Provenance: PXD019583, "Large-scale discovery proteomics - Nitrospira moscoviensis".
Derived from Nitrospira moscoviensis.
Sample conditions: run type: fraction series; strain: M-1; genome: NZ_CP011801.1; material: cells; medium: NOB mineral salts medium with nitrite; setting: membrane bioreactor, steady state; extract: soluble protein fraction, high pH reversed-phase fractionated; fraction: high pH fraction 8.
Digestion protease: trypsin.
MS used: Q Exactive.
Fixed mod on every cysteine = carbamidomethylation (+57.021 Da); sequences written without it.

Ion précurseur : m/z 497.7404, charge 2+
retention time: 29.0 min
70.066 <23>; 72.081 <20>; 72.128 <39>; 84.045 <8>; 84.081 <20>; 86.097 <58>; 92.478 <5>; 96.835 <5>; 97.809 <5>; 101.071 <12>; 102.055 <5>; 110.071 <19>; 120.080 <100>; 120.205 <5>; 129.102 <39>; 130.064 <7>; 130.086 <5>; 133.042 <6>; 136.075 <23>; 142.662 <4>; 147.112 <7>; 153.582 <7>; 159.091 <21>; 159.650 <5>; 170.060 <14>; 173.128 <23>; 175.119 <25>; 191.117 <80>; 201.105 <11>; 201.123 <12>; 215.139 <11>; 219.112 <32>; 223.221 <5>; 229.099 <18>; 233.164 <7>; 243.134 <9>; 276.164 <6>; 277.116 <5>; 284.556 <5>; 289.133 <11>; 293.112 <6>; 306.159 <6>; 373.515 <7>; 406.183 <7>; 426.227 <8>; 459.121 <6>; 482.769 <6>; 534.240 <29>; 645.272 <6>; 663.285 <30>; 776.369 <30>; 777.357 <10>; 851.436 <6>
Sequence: AFLEQACR
Reliability: near certain
Elemental formula: C42H67N13O13S; Monoisotopic mass: 993.4702 Da; Error: -4.0 ppm; Intensity explained: 52%; Backbone bonds with an ion: 5 of 7; Protein match: 1-(5-phosphoribosyl)-5-[(5-phosphoribosylamino)methylideneamino] imidazole-4-carboxamide isomerase (hisA, A0A0K2G9K1); Protein positions: 111-118; Taxon: Nitrospira moscoviensis; Neutral mass: 993.466 Da
Peaks accounted for: E-H2O immonium at 84.045; L/I immonium at 86.097; Q immonium at 101.071; E immonium at 102.055; F immonium at 120.080; C(cam) immonium at 133.042; y1 at 175.119; a2 at 191.117; b2-H2O at 201.105; LE-CO internal at 215.139; b2 at 219.112; LE internal at 243.134; y3 at 406.183; y4 at 534.240; y5-H2O at 645.272; y5 at 663.285; y6 at 776.369